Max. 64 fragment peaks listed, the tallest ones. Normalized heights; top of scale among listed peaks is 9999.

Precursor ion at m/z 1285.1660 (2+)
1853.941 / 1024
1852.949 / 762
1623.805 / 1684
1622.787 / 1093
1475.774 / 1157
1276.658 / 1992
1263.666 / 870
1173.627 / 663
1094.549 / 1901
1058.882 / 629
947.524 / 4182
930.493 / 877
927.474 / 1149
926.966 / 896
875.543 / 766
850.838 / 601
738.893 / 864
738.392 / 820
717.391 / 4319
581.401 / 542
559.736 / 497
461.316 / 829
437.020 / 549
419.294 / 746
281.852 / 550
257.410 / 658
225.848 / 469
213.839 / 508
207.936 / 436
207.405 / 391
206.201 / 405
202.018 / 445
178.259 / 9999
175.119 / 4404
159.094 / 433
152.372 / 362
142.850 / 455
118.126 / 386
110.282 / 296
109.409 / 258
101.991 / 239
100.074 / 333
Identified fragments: 175.119 (y1+) | 461.316 (b1+) | 717.391 (y6+) | 738.392 (b13++) | 738.893 (b13++ 13C) | 926.966 (b16++) | 927.474 (b16++ 13C) | 930.493 (b7-NH3+) | 947.524 (b7+) | 1094.549 (y9+) | 1173.627 (b10-NH3+) | 1276.658 (precursor-NH3++) | 1475.774 (b13+) | 1622.787 (y15+) | 1852.949 (b16+) | 1853.941 (b16+ 13C)
Possible sequences:
- (tmtpro)-RGTGGVDTAAVADVYDISNIDR	60%
Precursor neutral mass: 2568.317 Da

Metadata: Taxon: Mus musculus. Experimental condition: material: heart. Proteolysis: trypsin. Fragmentation was carried out by HCD, with Orbitrap Fusion Lumos as the instrument.